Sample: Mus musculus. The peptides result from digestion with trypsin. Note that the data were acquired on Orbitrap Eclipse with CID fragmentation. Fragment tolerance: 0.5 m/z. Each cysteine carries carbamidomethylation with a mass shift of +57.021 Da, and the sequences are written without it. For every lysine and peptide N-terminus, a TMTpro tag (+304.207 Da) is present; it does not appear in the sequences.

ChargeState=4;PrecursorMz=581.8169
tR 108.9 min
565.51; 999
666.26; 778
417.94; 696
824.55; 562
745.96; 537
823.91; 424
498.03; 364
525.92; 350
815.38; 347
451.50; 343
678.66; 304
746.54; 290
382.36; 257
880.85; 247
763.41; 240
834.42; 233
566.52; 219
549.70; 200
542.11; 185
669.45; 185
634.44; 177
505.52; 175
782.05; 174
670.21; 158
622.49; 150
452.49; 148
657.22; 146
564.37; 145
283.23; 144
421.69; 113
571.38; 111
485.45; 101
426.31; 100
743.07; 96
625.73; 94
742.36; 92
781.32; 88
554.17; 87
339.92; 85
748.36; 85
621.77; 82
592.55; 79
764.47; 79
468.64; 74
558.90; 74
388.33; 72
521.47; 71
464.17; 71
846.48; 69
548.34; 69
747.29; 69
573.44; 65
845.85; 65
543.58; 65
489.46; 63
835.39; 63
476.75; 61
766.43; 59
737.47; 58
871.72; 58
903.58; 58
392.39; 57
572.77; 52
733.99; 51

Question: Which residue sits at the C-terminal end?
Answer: Lysine [K].

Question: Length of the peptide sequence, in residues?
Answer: A total of 14 residues.

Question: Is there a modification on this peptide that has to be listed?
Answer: No modifications to list.

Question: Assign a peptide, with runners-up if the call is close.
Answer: SIEEACFTLQYLNK
Probability: 0.99
Next best: n/a

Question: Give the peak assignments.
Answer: 451.50 is y1 | 565.51 is y2 | 339.92 is y3++ | 421.69 is y4++ | 485.45 is y5++ | 542.11 is y6++ | 592.55 is y7++ | 666.26 is y8++ | 745.96 is y9++ | 392.39 is b1 | 505.52 is b2 | 634.44 is b3 | 763.41 is b4 | 834.42 is b5 | 498.03 is b6++ | 571.38 is b7++ | 742.36 is b10++ | 823.91 is b11++ | 880.85 is b12++ | 669.45 is b9-H2O++ | 871.72 is b12-H2O++ | 678.66 is y3 or b9++ | 566.52 is y2 13C | 764.47 is b4 13C | 835.39 is b5 13C

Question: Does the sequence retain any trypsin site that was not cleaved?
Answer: No site was missed.

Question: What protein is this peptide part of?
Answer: Microtubule-associated protein 1B (Map1b, P14873), residues 377 to 390.